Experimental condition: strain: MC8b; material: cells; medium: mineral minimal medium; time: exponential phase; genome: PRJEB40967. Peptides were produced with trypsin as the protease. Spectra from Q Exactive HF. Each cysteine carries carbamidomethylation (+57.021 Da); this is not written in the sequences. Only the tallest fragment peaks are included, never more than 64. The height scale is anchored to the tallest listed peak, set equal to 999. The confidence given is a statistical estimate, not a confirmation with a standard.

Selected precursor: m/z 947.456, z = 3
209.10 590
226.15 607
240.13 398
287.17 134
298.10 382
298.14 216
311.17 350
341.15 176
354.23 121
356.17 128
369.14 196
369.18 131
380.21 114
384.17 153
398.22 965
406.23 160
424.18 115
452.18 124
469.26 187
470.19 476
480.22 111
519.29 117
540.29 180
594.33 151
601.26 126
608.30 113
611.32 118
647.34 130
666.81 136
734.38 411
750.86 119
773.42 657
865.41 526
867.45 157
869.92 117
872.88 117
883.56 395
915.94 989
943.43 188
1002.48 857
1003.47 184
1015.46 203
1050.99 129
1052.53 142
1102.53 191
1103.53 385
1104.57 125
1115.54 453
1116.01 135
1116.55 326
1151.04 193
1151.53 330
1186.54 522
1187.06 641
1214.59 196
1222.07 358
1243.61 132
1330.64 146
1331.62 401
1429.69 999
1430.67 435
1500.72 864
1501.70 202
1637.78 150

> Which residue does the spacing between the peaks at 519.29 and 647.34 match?
The gap amounts to 128.05; the matching residue is glutamine (Q) at residue mass 128.06.

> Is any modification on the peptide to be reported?
No modifications to list.

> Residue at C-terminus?
R, that is, arginine.

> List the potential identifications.
IFHAAAEAGSFTHAGEQLHMSQSAVSR [secure]

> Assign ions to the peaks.
ion	m/z
y13	1429.69
b3	398.22
y14	1500.72
y9	1002.48
internal HA	209.10
y8	865.41
y23++	1186.54
y21++	1115.54
y7	734.38
y24++	1222.07
y22++	1151.04
b11	1102.53
y17++	943.43
b4	469.26
b5	540.29
y15	1637.78
y11	1243.61
y6	647.34
y20++	1050.99
internal FHA	356.17
y14++	750.86
b6	611.32
y5	519.29
y16++	869.92
b3-H2O	380.21

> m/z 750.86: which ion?
Identity of m/z 750.86: y14++ - the last 14 residues (AGEQLHMSQSAVSR), charge 2+.

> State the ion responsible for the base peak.
m/z: 1429.69 | Ion: y13 | Description: the last 13 residues (GEQLHMSQSAVSR), charge 1+

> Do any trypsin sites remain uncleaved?
It has none.

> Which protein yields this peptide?
DNA-binding transcriptional regulator, LysR family (SAMN04488557_3368, A0A1I7NT43, Hyphomicrobium facile), residues 8 to 34; number of other genes with the same peptide: 1.